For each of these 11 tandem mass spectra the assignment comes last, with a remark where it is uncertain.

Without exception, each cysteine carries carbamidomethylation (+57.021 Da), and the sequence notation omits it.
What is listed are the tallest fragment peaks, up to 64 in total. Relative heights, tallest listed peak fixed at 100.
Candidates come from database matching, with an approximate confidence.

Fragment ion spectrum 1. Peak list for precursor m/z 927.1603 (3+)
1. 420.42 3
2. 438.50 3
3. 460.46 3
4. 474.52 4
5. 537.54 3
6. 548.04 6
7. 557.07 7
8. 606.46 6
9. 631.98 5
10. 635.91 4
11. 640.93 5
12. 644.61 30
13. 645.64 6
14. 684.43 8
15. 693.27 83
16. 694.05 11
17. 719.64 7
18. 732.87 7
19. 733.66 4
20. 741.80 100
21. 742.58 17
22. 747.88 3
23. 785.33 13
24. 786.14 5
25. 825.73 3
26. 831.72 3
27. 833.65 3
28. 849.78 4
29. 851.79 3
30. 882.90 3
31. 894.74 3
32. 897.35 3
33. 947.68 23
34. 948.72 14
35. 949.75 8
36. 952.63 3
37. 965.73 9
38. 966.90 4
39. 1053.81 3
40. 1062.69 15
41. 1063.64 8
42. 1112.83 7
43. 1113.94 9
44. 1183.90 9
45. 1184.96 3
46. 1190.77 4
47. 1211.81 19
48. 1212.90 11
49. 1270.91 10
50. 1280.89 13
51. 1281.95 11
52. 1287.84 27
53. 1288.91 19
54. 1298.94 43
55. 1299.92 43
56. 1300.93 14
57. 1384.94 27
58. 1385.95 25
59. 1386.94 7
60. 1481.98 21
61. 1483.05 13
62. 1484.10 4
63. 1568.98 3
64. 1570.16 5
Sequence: QVAVRPQSVFVSPPPKDNNLSCALR [99%]
Ion assignments:
y(5): 606.46
y(6): 719.64
y(7): 833.65
y(8): 947.68
y(9): 1062.69
y(10): 1190.77
y(11): 1287.84
y(11)^2: 644.61
y(12): 1384.94
y(12)^2: 693.27
y(13): 1481.98
y(13)^2: 741.80
y(14): 1568.98
y(14)^2: 785.33
y(20)^2: 1113.94
b(9): 965.73
b(10): 1112.83
b(12): 1298.94
b(5)-17: 537.54
b(12)-18: 1280.89
a(11): 1183.90
a(12) or y(11)-17: 1270.91
b(9) isotope: 966.90
y(9) isotope: 1063.64
b(12)-18 isotope: 1281.95
y(11) isotope: 1288.91
b(12) isotope: 1299.92
y(12) isotope: 1385.95
y(13) isotope: 1483.05

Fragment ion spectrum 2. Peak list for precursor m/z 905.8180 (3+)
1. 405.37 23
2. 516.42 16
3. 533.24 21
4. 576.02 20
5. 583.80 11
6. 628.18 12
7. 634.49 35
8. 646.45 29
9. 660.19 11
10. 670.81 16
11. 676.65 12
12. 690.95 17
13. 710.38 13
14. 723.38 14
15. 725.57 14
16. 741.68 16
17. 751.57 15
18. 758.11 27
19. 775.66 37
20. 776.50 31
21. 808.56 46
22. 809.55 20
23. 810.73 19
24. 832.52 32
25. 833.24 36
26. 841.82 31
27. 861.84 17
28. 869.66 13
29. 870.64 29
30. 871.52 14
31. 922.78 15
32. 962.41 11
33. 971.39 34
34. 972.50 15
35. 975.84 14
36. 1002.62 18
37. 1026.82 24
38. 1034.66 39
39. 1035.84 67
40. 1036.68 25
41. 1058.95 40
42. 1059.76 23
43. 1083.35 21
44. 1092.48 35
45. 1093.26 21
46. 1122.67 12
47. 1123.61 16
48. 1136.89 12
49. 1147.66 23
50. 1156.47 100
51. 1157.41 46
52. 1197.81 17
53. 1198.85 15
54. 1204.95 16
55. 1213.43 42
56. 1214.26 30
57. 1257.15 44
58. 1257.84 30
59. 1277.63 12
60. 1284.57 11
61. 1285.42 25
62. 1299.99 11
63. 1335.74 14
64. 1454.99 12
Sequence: TRPSVIQGTVEVLTSLMQELQNSGK [99%]
Ion assignments:
y(4): 405.37
y(5): 533.24
y(6): 646.45
y(7): 775.66
y(9): 1034.66
y(10): 1147.66
y(12): 1335.74
b(12)^2: 634.49
b(13)^2: 690.95
b(14)^2: 741.68
b(16)^2: 841.82
b(18)^2: 971.39
b(19)^2: 1035.84
b(20)^2: 1092.48
b(21)^2: 1156.47
b(22)^2: 1213.43
b(23)^2: 1257.15
b(24)^2: 1285.42
y(5)-17: 516.42
b(19)-18^2: 1026.82
b(20)-18^2: 1083.35

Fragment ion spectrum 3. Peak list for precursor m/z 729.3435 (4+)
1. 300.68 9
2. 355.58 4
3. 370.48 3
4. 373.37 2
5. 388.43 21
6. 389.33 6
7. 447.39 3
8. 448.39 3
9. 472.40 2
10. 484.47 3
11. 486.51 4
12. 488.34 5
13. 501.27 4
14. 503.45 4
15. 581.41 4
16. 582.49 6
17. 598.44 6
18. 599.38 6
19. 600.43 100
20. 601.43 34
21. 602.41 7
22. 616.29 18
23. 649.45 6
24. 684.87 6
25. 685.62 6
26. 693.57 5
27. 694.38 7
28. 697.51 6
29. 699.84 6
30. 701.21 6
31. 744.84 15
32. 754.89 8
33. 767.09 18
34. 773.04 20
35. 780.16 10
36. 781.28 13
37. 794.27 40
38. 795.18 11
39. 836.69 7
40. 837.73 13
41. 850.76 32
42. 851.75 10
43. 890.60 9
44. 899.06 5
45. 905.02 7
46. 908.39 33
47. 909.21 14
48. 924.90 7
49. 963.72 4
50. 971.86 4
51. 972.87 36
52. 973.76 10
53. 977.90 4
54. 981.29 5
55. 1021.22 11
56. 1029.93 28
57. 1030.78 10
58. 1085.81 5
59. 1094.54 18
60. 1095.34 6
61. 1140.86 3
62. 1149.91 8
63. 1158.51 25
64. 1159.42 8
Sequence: FGELEGWAPSHYLVLDENEQPDPSGK [90%]
Ion assignments:
y(4): 388.43
y(5): 503.45
y(6): 600.43
b(4): 447.39
b(8): 890.60
b(13)^2: 744.84
b(14)^2: 794.27
b(15)^2: 850.76
b(16)^2: 908.39
b(17)^2: 972.87
b(18)^2: 1029.93
b(20)^2: 1158.51
y(6)-18: 582.49
y(4) isotope: 389.33
y(6) isotope: 601.43

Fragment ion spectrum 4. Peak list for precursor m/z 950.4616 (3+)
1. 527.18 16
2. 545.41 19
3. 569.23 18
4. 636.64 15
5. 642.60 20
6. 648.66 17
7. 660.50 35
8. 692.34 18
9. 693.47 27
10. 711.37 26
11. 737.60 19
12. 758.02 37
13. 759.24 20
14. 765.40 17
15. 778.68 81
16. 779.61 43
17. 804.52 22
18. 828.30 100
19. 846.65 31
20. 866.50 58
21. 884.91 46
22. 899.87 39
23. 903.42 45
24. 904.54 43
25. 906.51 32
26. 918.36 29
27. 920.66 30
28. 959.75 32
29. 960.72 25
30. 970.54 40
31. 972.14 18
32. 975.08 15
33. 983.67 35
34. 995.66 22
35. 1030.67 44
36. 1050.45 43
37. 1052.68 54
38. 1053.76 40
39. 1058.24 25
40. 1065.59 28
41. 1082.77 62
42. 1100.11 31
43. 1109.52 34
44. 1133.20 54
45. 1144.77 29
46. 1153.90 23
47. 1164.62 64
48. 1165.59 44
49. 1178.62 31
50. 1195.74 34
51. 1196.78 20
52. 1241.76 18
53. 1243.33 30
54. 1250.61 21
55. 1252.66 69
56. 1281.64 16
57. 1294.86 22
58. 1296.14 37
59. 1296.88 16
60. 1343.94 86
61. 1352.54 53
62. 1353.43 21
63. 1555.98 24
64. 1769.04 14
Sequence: LTDDTDPFFLYNLVISEEDFQSLK [90%]
Ion assignments:
y(6): 737.60
y(7): 866.50
y(8): 995.66
y(9): 1082.77
y(10): 1195.74
y(11): 1294.86
y(15)^2: 899.87
b(9): 1052.68
b(13): 1555.98
b(13)^2: 778.68
b(14)^2: 828.30
b(15)^2: 884.91
b(23)^2: 1352.54
y(9)-17: 1065.59
b(17)-18^2: 983.67
b(21)-18^2: 1243.33
b(9) isotope: 1053.76
y(10) isotope: 1196.78

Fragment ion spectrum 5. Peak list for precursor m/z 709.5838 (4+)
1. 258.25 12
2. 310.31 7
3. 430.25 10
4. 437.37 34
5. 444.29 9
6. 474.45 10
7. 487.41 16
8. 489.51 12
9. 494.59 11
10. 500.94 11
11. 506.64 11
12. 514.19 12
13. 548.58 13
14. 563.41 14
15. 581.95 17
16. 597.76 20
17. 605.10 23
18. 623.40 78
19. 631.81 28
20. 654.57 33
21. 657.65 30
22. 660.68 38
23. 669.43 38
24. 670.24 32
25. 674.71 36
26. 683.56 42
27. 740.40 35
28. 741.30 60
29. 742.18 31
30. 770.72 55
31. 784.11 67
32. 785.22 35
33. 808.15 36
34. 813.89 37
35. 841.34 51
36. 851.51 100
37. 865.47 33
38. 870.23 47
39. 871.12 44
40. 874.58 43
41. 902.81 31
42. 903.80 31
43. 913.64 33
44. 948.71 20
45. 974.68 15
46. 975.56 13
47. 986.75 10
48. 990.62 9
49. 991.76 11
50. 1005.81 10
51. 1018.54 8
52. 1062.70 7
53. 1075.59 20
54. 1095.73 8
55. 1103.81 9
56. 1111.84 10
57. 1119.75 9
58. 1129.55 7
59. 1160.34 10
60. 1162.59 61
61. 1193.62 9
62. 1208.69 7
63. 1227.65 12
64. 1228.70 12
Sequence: LKGDCSAELGGDPSSNSEKPHCHPKK [90%]
Ion assignments:
y(5): 669.43
y(15)^2: 874.58
y(2)-17: 258.25
y(22)^3 or y(14)-18^2: 808.15
y(24)^3 or y(15)-18^2: 865.47
b(18)^2 or y(16)^2: 902.81

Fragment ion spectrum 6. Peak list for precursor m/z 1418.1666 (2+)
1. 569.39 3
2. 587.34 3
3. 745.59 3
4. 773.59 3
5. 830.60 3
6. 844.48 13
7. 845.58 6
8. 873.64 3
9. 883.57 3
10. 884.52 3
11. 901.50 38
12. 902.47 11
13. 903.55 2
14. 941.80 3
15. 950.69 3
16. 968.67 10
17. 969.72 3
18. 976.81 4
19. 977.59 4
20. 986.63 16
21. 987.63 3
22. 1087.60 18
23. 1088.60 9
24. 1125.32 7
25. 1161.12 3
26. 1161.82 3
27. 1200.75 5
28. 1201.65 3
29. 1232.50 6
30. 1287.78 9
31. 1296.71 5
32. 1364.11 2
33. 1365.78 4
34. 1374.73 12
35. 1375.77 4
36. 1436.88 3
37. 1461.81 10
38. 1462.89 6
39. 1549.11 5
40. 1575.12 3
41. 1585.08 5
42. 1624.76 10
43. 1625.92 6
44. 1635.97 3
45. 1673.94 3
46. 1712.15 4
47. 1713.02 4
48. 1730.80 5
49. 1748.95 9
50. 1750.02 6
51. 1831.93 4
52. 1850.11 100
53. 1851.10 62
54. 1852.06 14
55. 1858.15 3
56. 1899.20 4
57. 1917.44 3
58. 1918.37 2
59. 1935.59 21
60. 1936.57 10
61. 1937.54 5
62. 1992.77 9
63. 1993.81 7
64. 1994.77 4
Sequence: GSSELLWGGVPQYSSSLWGPPSADDSR [90%]
Ion assignments:
y(8): 844.48
y(9): 901.50
y(10): 1087.60
y(11): 1200.75
y(12): 1287.78
y(15): 1624.76
y(17): 1850.11
y(21)^2: 1125.32
b(6): 587.34
b(7): 773.59
b(8): 830.60
b(10): 986.63
b(16): 1635.97
b(17): 1748.95
y(9)-18: 883.57
y(17)-18: 1831.93
b(6)-18: 569.39
b(10)-18: 968.67
a(7): 745.59
y(13) or b(13): 1374.73
b(14) or y(14): 1461.81
y(8) isotope: 845.58
y(9) isotope: 902.47
b(10)-18 isotope: 969.72
b(10) isotope: 987.63
y(10) isotope: 1088.60
y(11) isotope: 1201.65
y(15) isotope: 1625.92
b(17) isotope: 1750.02
y(17) isotope: 1851.10

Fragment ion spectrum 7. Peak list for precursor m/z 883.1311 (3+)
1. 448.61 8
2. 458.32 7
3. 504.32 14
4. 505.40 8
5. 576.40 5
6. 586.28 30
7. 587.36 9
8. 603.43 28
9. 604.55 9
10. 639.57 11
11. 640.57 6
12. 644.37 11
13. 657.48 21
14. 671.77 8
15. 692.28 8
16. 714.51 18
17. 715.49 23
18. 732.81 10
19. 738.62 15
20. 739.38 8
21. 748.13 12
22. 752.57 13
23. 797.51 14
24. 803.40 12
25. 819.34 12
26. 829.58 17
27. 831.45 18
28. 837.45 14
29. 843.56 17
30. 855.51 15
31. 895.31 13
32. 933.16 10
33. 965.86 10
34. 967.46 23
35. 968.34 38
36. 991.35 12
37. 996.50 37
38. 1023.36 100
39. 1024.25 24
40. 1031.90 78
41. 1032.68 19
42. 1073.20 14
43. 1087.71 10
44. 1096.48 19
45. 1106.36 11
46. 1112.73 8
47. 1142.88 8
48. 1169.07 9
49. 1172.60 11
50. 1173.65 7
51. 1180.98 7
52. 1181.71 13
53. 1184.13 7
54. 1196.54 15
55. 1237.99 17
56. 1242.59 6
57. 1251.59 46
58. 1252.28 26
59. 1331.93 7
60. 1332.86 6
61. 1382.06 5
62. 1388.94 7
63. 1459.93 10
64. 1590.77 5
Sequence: AWFVVPENEPLVLYIYGAPQDVK [90%]
Ion assignments:
y(5): 586.28
y(6): 657.48
y(7): 714.51
y(18)^2: 1023.36
b(4): 504.32
b(5): 603.43
b(13)^2: 748.13
b(17)^2: 996.50
b(18)^2: 1031.90
b(22)^2: 1251.59
b(7) or b(14)^2: 829.58
y(5) isotope: 587.36
b(5) isotope: 604.55

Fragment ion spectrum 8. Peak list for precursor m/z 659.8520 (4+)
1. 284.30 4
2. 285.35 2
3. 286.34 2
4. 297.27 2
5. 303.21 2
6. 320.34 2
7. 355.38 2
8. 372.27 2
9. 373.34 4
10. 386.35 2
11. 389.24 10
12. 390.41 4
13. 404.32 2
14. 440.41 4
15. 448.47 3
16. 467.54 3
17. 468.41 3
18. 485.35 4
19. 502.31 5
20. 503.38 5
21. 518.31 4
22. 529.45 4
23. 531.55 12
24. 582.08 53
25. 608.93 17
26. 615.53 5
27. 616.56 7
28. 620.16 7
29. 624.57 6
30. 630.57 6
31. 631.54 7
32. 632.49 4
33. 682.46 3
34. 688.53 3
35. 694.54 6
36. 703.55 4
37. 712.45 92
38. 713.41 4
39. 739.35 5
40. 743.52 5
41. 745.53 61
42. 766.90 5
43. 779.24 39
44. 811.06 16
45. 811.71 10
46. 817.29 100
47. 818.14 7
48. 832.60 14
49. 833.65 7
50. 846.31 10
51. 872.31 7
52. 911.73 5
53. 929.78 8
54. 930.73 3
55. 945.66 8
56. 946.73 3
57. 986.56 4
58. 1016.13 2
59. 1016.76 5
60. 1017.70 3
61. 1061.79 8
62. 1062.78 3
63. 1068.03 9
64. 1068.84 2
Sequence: TSNTVYLDYRPHKPGLYLELTR [90%]
Ion assignments:
y(3): 389.24
y(4): 518.31
y(5): 631.54
y(9): 1061.79
y(9)^2: 531.55
y(14)^3: 582.08
y(15)^2: 929.78
y(17)^2: 1068.03
y(18)^3: 745.53
b(3): 303.21
b(4): 404.32
b(5): 503.38
y(20)-18^3: 811.06
b(5)-18: 485.35
y(12)^2 or y(17)^3: 712.45
y(19)^3 or b(7): 779.24
y(9) isotope: 1062.78

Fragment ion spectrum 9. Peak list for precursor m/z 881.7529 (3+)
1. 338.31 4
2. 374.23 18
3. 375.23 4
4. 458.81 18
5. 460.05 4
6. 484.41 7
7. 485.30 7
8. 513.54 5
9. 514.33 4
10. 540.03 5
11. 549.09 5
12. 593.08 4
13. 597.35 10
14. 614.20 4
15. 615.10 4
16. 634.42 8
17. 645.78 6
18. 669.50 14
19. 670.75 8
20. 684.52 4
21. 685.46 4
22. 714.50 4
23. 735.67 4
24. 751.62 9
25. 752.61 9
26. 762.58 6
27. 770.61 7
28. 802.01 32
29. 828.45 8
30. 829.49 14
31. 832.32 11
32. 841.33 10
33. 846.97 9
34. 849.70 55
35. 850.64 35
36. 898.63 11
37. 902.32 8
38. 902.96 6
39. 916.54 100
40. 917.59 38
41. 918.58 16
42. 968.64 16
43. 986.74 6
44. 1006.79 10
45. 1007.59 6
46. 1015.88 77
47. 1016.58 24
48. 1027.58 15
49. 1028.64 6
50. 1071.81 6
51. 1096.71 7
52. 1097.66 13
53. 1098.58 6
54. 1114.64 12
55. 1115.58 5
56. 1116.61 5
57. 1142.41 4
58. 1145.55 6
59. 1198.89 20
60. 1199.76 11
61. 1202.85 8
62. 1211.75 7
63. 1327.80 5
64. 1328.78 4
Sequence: [Gln->pyro-Glu]-QEPFEPKEEISGSGTQPGGAKEETK [99%]
Ion assignments:
y(5): 634.42
y(7): 762.58
y(9): 916.54
y(9)^2: 458.81
y(20)^2: 1015.88
y(23)^3: 802.01
b(3): 338.31
b(4): 485.30
b(5): 614.20
b(8): 968.64
b(9): 1097.66
b(23)^2: 1198.89
y(9)-18: 898.63
y(10)-17: 1027.58
y(17)-18^2: 829.49
y(20)-18^2: 1006.79
b(5)-17: 597.35
y(9) isotope: 917.59
y(10)-17 isotope: 1028.64
b(9) isotope: 1098.58

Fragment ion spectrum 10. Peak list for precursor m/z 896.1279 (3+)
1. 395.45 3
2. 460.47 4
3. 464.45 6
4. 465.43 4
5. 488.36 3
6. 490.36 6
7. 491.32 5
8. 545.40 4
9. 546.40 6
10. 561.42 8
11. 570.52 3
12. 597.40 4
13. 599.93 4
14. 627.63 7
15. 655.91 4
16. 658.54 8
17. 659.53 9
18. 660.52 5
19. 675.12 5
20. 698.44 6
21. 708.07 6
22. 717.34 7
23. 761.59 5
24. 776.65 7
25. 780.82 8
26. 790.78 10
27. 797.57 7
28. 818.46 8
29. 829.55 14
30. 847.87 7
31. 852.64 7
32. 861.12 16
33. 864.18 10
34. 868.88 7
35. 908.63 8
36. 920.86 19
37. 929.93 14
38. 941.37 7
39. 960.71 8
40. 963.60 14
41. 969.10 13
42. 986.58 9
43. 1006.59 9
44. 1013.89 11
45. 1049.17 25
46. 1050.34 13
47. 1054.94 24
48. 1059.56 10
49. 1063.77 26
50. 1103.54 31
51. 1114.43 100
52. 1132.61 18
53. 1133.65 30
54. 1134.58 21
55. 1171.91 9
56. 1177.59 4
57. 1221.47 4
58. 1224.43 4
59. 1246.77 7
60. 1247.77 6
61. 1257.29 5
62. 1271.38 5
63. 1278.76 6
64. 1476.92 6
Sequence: [Gln->pyro-Glu]-QGLTVSFIPYFKEEGVFTVTPDTK [90%]
Ion assignments:
y(5): 561.42
y(7): 761.59
y(11)^2: 597.40
y(16)^2: 929.93
y(18)^2: 1059.56
y(19)^2: 1103.54
b(8): 829.55
b(17)^2: 963.60
b(18)^2: 1013.89
b(19)^2: 1063.77
b(20)^2: 1114.43
b(7)-18: 698.44
y(16)-18^2 or y(16)-17^2: 920.86
b(19)-18^2 or b(19)-17^2: 1054.94

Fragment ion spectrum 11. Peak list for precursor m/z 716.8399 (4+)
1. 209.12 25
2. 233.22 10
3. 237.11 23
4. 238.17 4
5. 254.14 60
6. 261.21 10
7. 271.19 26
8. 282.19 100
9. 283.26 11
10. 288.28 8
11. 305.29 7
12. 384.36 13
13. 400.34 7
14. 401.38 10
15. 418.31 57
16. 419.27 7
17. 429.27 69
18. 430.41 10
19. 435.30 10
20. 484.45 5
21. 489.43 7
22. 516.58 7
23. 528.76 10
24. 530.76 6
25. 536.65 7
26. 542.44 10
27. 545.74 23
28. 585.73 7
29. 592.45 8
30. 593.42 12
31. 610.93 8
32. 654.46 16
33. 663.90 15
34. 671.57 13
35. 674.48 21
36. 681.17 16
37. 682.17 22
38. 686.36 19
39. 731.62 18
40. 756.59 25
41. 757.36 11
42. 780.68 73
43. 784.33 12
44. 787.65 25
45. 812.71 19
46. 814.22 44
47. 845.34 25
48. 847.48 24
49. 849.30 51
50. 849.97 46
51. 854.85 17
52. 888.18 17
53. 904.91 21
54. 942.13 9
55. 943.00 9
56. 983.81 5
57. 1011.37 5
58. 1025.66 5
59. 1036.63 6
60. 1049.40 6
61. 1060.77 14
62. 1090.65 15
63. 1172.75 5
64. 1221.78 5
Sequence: NPTAASESPFSPPHPYINPYMDYIR [65%]
Ion assignments:
y(2): 288.28
y(10)^2: 674.48
b(4): 384.36
b(6): 542.44
y(2)-17: 271.19

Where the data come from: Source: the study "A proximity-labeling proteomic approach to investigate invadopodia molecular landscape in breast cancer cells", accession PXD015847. Sample source (organism): Homo sapiens. The protein sample was treated with trypsin for digestion. Note that the instrument was LTQ Orbitrap Velos. Expect fragment mass errors of up to 0.5 m/z.